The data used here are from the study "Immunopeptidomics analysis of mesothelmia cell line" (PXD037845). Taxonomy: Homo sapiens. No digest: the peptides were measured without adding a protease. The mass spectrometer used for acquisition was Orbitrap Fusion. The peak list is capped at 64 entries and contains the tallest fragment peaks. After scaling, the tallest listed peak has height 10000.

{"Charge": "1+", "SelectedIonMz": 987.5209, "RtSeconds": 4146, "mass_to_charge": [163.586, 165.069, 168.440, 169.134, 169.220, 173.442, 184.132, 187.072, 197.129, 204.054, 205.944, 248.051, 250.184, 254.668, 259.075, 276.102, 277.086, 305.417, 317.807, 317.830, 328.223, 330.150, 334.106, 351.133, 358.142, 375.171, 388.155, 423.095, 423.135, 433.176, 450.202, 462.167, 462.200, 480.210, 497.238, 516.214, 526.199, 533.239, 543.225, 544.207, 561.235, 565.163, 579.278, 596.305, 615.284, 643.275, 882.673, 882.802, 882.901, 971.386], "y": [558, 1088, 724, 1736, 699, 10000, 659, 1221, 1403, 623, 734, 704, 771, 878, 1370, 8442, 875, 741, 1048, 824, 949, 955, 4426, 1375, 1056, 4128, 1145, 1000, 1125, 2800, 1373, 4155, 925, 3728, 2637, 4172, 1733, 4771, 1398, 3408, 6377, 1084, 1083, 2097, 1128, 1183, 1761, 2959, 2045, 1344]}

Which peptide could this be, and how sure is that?
1. GEM(+15.99)QVVPVL, probability 99%

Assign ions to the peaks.
y3 328.22
b2 187.07
b3 334.11
b4 462.17
b5 561.24
b5-CH4SO 497.24
b5-H2O 543.23
b5-NH3 544.21
b6-CH4SO 596.31
b6-NH3 643.28
a5 533.24
internal M(+15.99)QV 375.17

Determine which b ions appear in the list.
b2, b3, b4 and b5.

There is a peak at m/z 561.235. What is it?
m/z 561.235 represents b5, namely the first 5 residues (GEMQV), charge 1+.

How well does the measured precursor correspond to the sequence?
Referenced to the computed m/z of 987.5179, the error is +3.0 ppm.